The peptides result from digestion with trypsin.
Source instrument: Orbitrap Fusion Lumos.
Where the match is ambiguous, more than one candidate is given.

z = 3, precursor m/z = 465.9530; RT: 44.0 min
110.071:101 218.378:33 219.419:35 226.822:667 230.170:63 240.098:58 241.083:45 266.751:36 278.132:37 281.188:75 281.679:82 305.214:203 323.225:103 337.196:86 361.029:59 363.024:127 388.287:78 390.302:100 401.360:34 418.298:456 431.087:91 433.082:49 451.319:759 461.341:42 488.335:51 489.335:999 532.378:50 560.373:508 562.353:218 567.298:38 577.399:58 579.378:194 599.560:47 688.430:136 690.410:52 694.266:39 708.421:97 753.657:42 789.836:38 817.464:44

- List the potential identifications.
  (tmtpro)-LAAQEQK(tmtpro) (prob. 99%)

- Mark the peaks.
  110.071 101 ?
218.378 33 ?
219.419 35 ?
226.822 667 ?
230.170 63 ?
240.098 58 ?
241.083 45 ?
266.751 36 ?
278.132 37 ?
281.188 75 ?
281.679 82 y2-NH3 2+
305.214 203 intact tag
323.225 103 ?
337.196 86 ?
361.029 59 ?
363.024 127 ?
388.287 78 ?
390.302 100 a1
401.360 34 ?
418.298 456 b1
431.087 91 ?
433.082 49 ?
451.319 759 y1
461.341 42 a2
488.335 51 ?
489.335 999 b2
532.378 50 a3
560.373 508 b3
562.353 218 y2-NH3
567.298 38 ?
577.399 58 ?
579.378 194 y2
599.560 47 ?
688.430 136 b4
690.410 52 y3-H2O
694.266 39 ?
708.421 97 y3
753.657 42 ?
789.836 38 ?
817.464 44 ?